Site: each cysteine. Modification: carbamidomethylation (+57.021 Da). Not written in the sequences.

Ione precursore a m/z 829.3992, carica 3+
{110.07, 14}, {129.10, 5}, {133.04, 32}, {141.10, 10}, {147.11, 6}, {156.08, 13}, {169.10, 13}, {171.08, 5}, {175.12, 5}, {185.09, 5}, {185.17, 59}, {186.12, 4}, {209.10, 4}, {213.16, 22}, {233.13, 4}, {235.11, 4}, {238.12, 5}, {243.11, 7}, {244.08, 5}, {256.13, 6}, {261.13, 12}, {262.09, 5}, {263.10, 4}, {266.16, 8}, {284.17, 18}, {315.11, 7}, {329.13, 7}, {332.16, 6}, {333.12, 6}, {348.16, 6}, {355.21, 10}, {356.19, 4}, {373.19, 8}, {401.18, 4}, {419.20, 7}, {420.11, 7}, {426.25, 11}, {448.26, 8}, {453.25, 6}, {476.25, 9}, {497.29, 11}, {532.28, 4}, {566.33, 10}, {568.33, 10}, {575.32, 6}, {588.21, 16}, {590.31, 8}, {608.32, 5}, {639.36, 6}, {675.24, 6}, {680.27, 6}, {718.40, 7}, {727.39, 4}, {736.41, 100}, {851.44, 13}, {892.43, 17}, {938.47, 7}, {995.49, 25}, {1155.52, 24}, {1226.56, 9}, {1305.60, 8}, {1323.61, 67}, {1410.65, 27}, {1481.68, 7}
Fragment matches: 110.07 [H immonium], 129.10 [y1-H2O], 133.04 [C(cam) immonium], 141.10 [internal-PA-CO], 147.11 [y1], 169.10 [internal-PA], 185.09 [internal-SP], 185.17 [a2], 209.10 [internal-AH], 213.16 [b2], 233.13 [internal-LM(ox)-CO], 238.12 [internal-ASP-H2O], 244.08 [internal-CT-H2O], 256.13 [internal-ASP], 261.13 [internal-LM(ox)], 262.09 [internal-CT], 266.16 [y2-H2O], 284.17 [y2], 315.11 [internal-CTA-H2O], 329.13 [internal-PAC], 332.16 [internal-M(ox)LA], 333.12 [internal-CTA], 348.16 [internal-SLM(ox)], 355.21 [y3], 373.19 [b3], 419.20 [internal-ASLM(ox)], 426.25 [y4], 453.25 [internal-PAAAAA], 497.29 [y5], 568.33 [y6], 588.21 [internal-PACGSD], 639.36 [y7], 727.39 [b7-H2O], 736.41 [y8], 851.44 [y9], 892.43 [b8], 938.47 [y10], 995.49 [y11], 1155.52 [y12], 1226.56 [y13], 1305.60 [y14-H2O], 1323.61 [y14], 1410.65 [y15], 1481.68 [y16]
Leading candidate: LVCTASLM(ox)LASPACGSDPAAAAAHK
Conf.: confident, 99%
Modified residues: oxidation on M8; Elemental formula: C103H172N30O35S3; Theoretical neutral mass: 2485.1764 Da; Explained intensity: 84%; Observed mass: 2485.176 Da; Order taken from the database: L1-V2, T4-M8

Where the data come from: The study's record names Spodoptera frugiperda and Trichoplusia ni. Sample details: strain: Sf21; material: cells; extract: tryptic peptides, high pH reversed-phase prefractionated; method: MaxQuant Andromeda peak list, HCD FTMS. The digest was prepared with trypsin. Charge deconvolution was applied to those fragments whose charge was readable.